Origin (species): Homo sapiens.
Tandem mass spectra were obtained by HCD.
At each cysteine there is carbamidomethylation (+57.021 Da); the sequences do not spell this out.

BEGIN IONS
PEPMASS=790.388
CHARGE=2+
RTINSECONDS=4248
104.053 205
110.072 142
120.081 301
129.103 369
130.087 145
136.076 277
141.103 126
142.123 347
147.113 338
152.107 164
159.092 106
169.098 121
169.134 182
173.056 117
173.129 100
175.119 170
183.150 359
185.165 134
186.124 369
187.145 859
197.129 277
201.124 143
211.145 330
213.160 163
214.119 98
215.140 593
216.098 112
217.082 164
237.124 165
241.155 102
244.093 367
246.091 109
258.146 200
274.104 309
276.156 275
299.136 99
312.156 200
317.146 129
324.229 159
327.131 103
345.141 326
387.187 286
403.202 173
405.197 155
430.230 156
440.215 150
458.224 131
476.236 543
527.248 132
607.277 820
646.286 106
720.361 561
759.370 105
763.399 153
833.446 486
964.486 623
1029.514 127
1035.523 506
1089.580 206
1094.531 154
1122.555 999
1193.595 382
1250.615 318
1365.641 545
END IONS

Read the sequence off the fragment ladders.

Given a precursor m/z of 790.388 and a charge of 2+, the neutral mass equals 1578.761 Da.

The y ions, taken from the C-terminus, build up from water plus a proton (19.018):
y1 147.113: +128.095 = K
y2 276.156: +129.043 = E
y3 405.197: +129.041 = E
y4 476.236: +71.039 = A
y5 607.277: +131.041 = M
y6 720.361: +113.084 = L/I
y7 833.446: +113.085 = L/I
y8 964.486: +131.040 = M
y9 1035.523: +71.037 = A
y10 1122.555: +87.032 = S
y11 1193.595: +71.040 = A
y12 1250.615: +57.020 = G
y13 1365.641: +115.026 = D
Last y -> MH+ (whole peptide): 214.13 = a gap that could be L/I + T

b ladder from the N-terminus, baseline proton = 1.007:
b2 215.140: +214.133 = a gap that could be L/I + T
b4 387.187: +172.047 = a gap that could be D + G
b5 458.224: +71.037 = A

Together the steps give [gap 214.133]DGASAMLLMAEEK, with each open stretch written as its mass. I and L are not distinguished.

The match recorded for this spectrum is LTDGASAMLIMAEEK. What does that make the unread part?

- LT: calculated 214.132, observed 214.133
Calculated mass 1578.763 Da; observed 1578.761 Da.

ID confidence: confident, 99%
Annotated peaks: immonium M 104.05, y1-H2O+ 129.10, y1-NH3+ 130.09, y1+ 147.11, internal-DG 173.06, a2+ 187.15, b2-H2O+ 197.13, b2+ 215.14, internal-GAS 216.10, internal-TD 217.08, internal-DGA 244.09, y2-H2O+ 258.15, internal-TDG 274.10, y2+ 276.16, b3-H2O+ 312.16, internal-TDGA 345.14, b4+ 387.19, internal-SAML 403.20, y3+ 405.20, a5+ 430.23, b5-H2O+ 440.22, b5+ 458.22, y4+ 476.24, b6-H2O+ 527.25, y5+ 607.28, y6+ 720.36, y7+ 833.45, y8+ 964.49, y9+ 1035.52, y10+ 1122.56, y11+ 1193.60, y12+ 1250.62, y13+ 1365.64